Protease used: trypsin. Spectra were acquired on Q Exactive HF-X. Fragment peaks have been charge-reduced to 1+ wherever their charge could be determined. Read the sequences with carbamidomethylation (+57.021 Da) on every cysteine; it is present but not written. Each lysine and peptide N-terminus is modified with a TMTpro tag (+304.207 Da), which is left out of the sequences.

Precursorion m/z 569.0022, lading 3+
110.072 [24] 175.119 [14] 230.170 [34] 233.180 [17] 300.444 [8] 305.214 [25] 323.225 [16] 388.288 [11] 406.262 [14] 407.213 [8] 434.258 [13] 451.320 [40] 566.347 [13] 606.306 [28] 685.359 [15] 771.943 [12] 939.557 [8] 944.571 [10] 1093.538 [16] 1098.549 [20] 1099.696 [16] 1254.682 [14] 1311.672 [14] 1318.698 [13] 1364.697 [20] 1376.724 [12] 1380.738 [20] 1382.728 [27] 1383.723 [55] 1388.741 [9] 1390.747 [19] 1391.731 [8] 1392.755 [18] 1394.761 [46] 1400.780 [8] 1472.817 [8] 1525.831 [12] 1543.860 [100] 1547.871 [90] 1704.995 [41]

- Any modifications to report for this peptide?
  No modification to report.

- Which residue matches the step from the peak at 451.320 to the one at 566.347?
  Difference 115.027, in line with aspartate (D) (residue mass 115.027).

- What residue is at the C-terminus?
  K, that is, lysine.

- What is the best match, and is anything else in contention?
  EGDTKDK
Confidence: 95%

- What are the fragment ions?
  305.214 is intact tag, 406.262 is a1, 434.258 is b1, 451.320 is y1, 566.347 is y2, 606.306 is b3, 1099.696 is y4, 1254.682 is b6, 1704.995 is precursor

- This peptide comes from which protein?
  Proteasomal ubiquitin receptor ADRM1 (ADRM1, Q16186), residues 391 to 397.

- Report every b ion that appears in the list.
  b1, b3 and b6.

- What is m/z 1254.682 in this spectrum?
  What appears at m/z 1254.682 is b6, namely the first 6 residues (EGDTKD), charge 1+.